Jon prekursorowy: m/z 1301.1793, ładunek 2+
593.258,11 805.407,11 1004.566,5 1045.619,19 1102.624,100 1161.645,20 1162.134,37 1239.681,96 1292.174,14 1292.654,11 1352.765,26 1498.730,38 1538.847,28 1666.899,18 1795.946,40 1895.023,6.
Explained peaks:
| m/z | ion |
|---|---|
| 1102.624 | y10 |
| 1239.681 | y11 +H |
| 1352.765 | y12 +I |
| 1538.847 | y13 +W |
| 1666.899 | y14 +Q |
| 1795.946 | y15 +E |
| 1895.023 | y16 +V |
| 593.258 | b5 |
| 805.407 | b7 +LV |
| 1498.730 | b12 |
| 1292.174 | prec-NH3 2+ |
Interpretation: YDSQVLVEQWIHGPEFTIAVLR picked at isotope +1
ID confidence: 0.90
Lower-ranked matches: none in contention
Theoretical neutral mass: 2599.3435 Da
Share of listed intensity explained: 81%
Order taken from the database: Y1-V5, G13-R22

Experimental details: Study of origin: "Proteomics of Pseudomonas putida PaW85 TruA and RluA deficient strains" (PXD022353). The sample was obtained from Pseudomonas putida KT2440. Enzymatic digestion was performed using trypsin. The mass spectrometer was LTQ Orbitrap XL.